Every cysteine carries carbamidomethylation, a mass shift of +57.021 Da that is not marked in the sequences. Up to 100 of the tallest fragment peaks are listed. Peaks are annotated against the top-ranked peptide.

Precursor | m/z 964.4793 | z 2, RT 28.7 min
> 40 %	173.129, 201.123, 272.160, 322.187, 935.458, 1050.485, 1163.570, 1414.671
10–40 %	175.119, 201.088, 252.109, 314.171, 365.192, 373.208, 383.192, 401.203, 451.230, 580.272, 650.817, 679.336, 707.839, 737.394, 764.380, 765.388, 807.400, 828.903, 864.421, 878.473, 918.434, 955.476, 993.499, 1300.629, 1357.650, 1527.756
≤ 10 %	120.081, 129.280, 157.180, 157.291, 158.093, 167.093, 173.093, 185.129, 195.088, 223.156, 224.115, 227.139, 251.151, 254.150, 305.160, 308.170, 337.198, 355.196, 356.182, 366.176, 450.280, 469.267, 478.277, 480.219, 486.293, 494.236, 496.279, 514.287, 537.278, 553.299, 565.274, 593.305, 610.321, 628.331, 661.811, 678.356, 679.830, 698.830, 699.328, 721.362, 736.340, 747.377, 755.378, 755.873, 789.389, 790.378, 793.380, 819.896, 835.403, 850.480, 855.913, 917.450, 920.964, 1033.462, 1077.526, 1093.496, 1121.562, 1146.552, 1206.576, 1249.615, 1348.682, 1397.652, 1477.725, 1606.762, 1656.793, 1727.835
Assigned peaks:
ion	m/z
y1 +R	175.12
y2 +F	322.19
y3 +E	451.23
y4 +E	580.27
y5 +V	679.34
y6 +Q	807.40
y7 +Q	935.46
y8 +D	1050.49
y9 +L	1163.57
y10 +H	1300.63
y10^2	650.82
y11 +G	1357.65
y12 +G	1414.67
y12^2	707.84
y13 +L	1527.76
y13^2	764.38
y14 +E	1656.79
y14^2	828.90
y15 +A	1727.84
y15^2	864.42
y16^2 +L	920.96
b2 +SL	201.12
b3 +A	272.16
b4 +E	401.20
b5 +L	514.29
b7 +GG	628.33
b8 +H	765.39
b9 +L	878.47
b10 +D	993.50
b11 +Q	1121.56
b12 +Q	1249.62
b13 +V	1348.68
b14 +E	1477.73
b15 +E	1606.76
y1-NH3	158.09
y2-NH3	305.16
y6-H2O	789.39
y6-NH3	790.38
y7-H2O	917.45
y7-NH3	918.43
y8-NH3	1033.46
y9-NH3	1146.55
y12-NH3	1397.65
y12-H2O^2	698.83
y12-NH3^2	699.33
y13-H2O^2	755.38
y13-NH3^2	755.87
y14-H2O^2	819.90
y15-NH3^2	855.91
b3-H2O	254.15
b5-H2O	496.28
b6-H2O	553.30
b7-H2O	610.32
b8-H2O	747.38
a2	173.13
a4	373.21
a5	486.29
a8	737.39
a9	850.48
parent-H2O^2	955.48
int(GH-CO)	167.09
int(AE-CO)	173.09
int(LA)	185.13
int(GH)	195.09
int(AE)	201.09
int(HL-CO)	223.16
int(HL)	251.15
int(GGH)	252.11
int(GHL)	308.17
int(LAE)	314.17
int(LGGH)	365.19
int(HLD)	366.18
int(HLDQ)	494.24
imm(F)	120.08
Hits:
1) SLAELGGHLDQQVEEFR	very strong
PTMs: none | Chemical formula: C83H130N24O29 | Theoretical neutral mass: 1926.9436 Da | Error: +0.3 ppm | Intensity explained: 92% | Protein: Apolipoprotein A-IV (APOA4, P06727) | Protein's organism: Homo sapiens | Neutral mass: 1926.944 Da | Stretches of unproven order: none

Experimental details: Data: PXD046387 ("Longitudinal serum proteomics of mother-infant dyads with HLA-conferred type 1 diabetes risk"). Source species: Homo sapiens. Recorded for this sample: material: serum; clinical group: HLA-conferred type 1 diabetes risk. Proteins were cut into peptides with trypsin. Acquired on Q Exactive HF with HCD.